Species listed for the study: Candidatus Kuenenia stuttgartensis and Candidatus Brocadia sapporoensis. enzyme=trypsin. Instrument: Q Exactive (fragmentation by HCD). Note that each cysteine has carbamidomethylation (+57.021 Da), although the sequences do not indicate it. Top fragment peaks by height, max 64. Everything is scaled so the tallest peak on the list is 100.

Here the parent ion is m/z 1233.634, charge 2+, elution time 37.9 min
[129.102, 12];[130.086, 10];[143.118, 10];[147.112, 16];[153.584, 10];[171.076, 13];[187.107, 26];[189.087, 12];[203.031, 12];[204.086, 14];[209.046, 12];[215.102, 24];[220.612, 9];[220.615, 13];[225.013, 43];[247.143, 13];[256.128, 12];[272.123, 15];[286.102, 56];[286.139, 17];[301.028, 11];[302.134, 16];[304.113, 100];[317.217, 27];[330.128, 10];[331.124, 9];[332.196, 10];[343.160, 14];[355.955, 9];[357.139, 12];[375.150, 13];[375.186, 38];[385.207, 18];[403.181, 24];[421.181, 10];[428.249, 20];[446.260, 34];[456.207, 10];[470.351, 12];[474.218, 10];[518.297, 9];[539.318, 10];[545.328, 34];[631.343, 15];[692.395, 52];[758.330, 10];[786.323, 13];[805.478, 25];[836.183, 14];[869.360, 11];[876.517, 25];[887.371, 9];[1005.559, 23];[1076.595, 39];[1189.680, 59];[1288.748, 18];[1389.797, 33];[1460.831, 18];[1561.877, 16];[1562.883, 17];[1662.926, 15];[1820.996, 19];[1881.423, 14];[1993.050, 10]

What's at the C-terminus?
K, that is, lysine.

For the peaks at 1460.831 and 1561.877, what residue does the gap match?
The peaks are 101.046 apart, matching threonine (T) with residue mass 101.048.

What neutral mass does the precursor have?
The neutral mass is 2465.253 Da, from (m/z − 1.00728) × 2.

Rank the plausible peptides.
TSDVAGDGTTTATVLAEAIFVEGLK (confident)

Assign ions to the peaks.
| m/z | ion |
|---|---|
| 129.102 | y1-H2O+ |
| 130.086 | y1-NH3+ |
| 147.112 | y1+ |
| 171.076 | b2-H2O+ |
| 187.107 | int DV-CO |
| 189.087 | b2+ |
| 215.102 | int DV |
| 247.143 | int FV |
| 272.123 | int AEA |
| 286.102 | b3-H2O+ |
| 286.139 | int DVA |
| 302.134 | int SDV |
| 304.113 | b3+ |
| 317.217 | y3+ |
| 331.124 | int GDGT |
| 332.196 | int AIF |
| 343.160 | int DVAG |
| 375.150 | int DGTT |
| 375.186 | a4+ |
| 385.207 | int LAEA |
| 403.181 | b4+ |
| 428.249 | y4-H2O+ |
| 446.260 | y4+ |
| 456.207 | b5-H2O+ |
| 474.218 | b5+ |
| 545.328 | y5+ |
| 692.395 | y6+ |
| 786.323 | b9-H2O+ |
| 805.478 | y7+ |
| 876.517 | y8+ |
| 887.371 | b10-H2O+ |
| 1005.559 | y9+ |
| 1076.595 | y10+ |
| 1189.680 | y11+ |
| 1288.748 | y12+ |
| 1389.797 | y13+ |
| 1460.831 | y14+ |
| 1561.877 | y15+ |
| 1562.883 | y15+ iso1 |
| 1662.926 | y16+ |
| 1820.996 | y18+ |
| 1993.050 | y20+ |

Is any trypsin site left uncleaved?
Zero.

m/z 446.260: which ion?
Assignment for m/z 446.260: y4+, i.e. the last 4 residues (EGLK), charge 1+.

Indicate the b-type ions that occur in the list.
b2, b3, b4 and b5.